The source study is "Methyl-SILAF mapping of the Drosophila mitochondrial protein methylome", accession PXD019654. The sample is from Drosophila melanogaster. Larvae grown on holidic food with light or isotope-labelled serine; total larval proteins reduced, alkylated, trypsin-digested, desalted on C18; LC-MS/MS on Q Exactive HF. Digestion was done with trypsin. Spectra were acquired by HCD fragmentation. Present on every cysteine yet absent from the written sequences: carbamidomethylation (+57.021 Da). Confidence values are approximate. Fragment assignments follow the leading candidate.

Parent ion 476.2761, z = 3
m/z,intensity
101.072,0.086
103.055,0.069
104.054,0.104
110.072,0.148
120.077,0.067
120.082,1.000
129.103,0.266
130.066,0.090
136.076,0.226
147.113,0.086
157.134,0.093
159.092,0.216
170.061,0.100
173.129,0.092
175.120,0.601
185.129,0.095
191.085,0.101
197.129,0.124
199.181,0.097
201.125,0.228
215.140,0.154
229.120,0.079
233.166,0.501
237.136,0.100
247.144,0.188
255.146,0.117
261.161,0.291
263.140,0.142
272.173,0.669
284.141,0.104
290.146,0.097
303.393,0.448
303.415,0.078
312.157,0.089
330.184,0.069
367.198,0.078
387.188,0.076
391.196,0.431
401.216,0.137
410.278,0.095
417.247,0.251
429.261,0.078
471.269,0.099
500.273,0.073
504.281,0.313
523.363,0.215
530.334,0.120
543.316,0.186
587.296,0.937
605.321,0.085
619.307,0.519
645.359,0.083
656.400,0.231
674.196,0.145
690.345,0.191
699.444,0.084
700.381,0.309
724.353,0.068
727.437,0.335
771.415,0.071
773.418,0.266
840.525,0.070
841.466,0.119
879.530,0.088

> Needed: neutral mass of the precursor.
Evaluating 3 × (m/z − 1.00728) gives 1425.806 Da.

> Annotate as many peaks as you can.
- y1 +R, 175.120
- y2 +P, 272.173
- y3 +E, 401.216
- y4 +W, 587.296
- y5 +I, 700.381
- y6 +A, 771.415
- y8^2 +DL, 500.273
- b5, 543.316
- b6 +L, 656.400
- b7 +A, 727.437
- b8 +I, 840.525
- y2-17, 255.146
- b4-18, 410.278
- a7, 699.444
- int(SDLA), 387.188
- W immonium, 159.092

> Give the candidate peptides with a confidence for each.
KVLSDLAIWEPR
Conf.: 99%